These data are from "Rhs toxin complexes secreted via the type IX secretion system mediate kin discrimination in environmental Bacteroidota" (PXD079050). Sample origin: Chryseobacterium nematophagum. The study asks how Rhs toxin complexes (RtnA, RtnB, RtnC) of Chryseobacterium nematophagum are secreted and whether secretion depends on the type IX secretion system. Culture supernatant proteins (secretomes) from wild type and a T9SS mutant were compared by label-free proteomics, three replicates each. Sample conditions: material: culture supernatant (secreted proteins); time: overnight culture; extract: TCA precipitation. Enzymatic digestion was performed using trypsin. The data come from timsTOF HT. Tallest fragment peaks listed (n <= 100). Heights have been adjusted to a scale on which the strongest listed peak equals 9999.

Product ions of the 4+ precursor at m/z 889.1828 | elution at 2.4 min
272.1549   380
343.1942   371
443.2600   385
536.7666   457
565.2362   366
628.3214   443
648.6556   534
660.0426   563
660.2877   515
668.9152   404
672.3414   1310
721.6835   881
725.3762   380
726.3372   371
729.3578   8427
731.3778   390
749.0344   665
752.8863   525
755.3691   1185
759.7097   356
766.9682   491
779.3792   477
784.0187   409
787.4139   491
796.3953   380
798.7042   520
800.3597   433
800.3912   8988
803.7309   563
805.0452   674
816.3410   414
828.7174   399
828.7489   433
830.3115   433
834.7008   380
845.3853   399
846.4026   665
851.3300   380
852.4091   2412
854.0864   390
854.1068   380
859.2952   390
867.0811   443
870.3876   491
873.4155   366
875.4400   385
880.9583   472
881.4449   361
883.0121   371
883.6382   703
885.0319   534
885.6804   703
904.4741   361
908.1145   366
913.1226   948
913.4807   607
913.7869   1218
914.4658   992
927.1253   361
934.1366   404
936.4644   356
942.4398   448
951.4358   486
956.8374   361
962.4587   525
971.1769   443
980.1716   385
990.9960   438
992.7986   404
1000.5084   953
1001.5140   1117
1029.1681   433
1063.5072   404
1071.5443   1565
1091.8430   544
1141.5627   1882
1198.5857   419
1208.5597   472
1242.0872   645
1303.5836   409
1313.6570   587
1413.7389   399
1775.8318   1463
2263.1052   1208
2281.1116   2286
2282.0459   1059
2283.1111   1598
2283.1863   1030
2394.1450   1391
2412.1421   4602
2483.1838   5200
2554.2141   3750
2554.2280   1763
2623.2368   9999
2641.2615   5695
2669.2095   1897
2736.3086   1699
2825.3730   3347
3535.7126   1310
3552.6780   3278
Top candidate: TVLEDFKPDFIYVHGDTTTTMAASIAGFYSGAK (0.90)
PTMs: none; Chemical formula: C162H241N37O51S; Monoisotopic mass: 3552.7123 Da; Matched intensity: 56%; Bonds covered: 9 of 32; Neutral mass: 3552.702 Da; Order not fixed by the main ion series: T1-G15, D16-T20, F28-K33
Labelled peaks:
2623.2368	b24-H2O
800.3912	y8
729.3578	y7
2641.2615	b24
2483.1838	b22
2412.1421	b21
2554.2141	b23
2825.3730	b26
2281.1116	b20
2736.3086	b25-H2O
1071.5443	y11
1775.8318	y18-NH3
2394.1450	b21-H2O
672.3414	y6
2263.1052	b20-H2O
1001.5140	y10 M+1
1000.5084	y10
1242.0872	b22^2+
913.4807	y9
881.4449	b15^2+